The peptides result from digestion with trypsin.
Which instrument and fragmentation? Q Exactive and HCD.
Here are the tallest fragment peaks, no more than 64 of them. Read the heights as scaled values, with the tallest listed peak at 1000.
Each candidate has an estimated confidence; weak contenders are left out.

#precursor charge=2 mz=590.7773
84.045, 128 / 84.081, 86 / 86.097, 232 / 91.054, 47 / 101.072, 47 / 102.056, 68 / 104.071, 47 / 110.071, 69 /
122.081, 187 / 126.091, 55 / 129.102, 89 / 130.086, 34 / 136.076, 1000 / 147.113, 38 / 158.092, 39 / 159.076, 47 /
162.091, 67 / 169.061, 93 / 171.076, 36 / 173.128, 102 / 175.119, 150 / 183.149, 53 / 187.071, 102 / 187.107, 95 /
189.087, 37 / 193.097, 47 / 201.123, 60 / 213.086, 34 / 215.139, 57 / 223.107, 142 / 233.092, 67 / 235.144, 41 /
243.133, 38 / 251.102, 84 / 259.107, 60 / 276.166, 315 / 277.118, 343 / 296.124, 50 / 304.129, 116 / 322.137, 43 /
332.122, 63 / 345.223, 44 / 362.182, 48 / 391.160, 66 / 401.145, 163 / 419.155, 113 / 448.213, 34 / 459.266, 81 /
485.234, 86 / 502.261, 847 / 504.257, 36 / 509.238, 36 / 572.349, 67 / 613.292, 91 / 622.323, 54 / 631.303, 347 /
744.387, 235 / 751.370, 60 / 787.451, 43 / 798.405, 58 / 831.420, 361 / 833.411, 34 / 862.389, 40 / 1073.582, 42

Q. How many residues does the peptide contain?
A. Peptide length = 10 residues.

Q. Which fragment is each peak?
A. 175.119: y(1) +R, 276.166: y(2) +T, 502.261: y(4) +PE, 631.303: y(5) +E, 744.387: y(6) +L, 831.420: y(7) +S, 187.071: b(2) +EG, 158.092: y(1)-NH3, 485.234: y(4)-NH3, 613.292: y(5)-H2O, 169.061: b(2)-H2O, 332.122: b(3)-H2O, 419.155: b(4)-H2O, 102.056: a(1), 159.076: a(2), 322.137: a(3), 173.128: int. SL-CO, 201.123: int. SL, 215.139: int. LE-CO, 223.107: int. YS-CO, 233.092: int. YS-H2O, 243.133: int. LE, 251.102: int. YS, 84.045: imm E-H2O, 86.097: imm L/I, 136.076: imm Y

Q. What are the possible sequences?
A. EGYSLEPETR
ID confidence: very strong
Next best: n/a

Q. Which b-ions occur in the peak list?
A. b2.